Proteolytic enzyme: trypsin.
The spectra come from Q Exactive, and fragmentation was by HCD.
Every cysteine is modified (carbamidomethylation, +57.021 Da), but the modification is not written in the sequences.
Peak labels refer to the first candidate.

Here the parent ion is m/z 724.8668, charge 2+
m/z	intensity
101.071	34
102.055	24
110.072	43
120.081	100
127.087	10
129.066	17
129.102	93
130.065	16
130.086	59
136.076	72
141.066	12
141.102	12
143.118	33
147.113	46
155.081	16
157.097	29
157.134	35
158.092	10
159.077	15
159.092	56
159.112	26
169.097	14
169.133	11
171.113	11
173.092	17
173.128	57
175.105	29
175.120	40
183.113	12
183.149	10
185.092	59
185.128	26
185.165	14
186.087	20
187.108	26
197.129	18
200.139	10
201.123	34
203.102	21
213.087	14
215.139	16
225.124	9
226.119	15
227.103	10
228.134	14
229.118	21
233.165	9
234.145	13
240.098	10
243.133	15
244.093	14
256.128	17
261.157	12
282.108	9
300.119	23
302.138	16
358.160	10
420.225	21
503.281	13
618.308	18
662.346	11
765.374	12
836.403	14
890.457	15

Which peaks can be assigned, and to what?
y1 (147.113), y2 (234.145), y3 (420.225), y5 (662.346), y7 (890.457), b2 (203.102), y1-H2O (129.102), y1-NH3 (130.086), b2-H2O (185.092), b3-H2O (256.128), a2 (175.105), int AGD (244.093), int DIE (358.160), E immonium (102.055), W immonium (159.092)

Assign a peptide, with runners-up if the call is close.
1) TTAGDIDIELWSK	99%

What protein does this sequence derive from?
Spliceosome-associated protein CWC27 homolog (CWC27, Q6UX04), residues 19 to 31.

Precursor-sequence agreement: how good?
Calc. m/z 724.8670, error -0.3 ppm.

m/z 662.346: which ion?
m/z 662.346: y5, the last 5 residues (ELWSK), charge 1+.

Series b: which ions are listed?
b2.